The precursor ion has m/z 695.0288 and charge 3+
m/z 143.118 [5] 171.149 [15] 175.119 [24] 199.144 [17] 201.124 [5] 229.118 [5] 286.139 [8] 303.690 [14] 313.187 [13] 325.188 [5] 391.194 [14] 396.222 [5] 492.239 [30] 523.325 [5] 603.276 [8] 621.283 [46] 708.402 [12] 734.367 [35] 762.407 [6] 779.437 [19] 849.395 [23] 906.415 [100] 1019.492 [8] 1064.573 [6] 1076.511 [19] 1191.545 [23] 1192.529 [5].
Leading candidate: VVNPLGQAIDGLGDIETTDR 99%
Formula: C88H147N25O33
Mass error: +2.5 ppm
Share of listed intensity explained: 95%
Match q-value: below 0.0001
From protein: ATP synthase subunit alpha (atpA, A0A9R0P570)
Location: 110-129
Residues the ladder does not order: P4-L5, G6-Q7, T18-D19
What each peak is: 171.149 a2, 175.119 y1, 199.144 b2, 201.124 int ID-CO, 229.118 int ID, 286.139 int IDG, 313.187 b3, 325.188 int NPL, 391.194 y3, 396.222 int PLGQ, 492.239 y4, 523.325 b5, 603.276 y5-H2O, 621.283 y5, 708.402 b7, 734.367 y6, 762.407 b8-NH3, 779.437 b8, 849.395 y7, 906.415 y8, 1019.492 y9, 1064.573 b11, 1076.511 y10, 1191.545 y11

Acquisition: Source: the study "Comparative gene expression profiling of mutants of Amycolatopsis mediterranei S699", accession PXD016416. Sample species: Amycolatopsis mediterranei S699. Recorded for this sample: material: cells. Protein cleavage by trypsin. These spectra were measured on Q Exactive.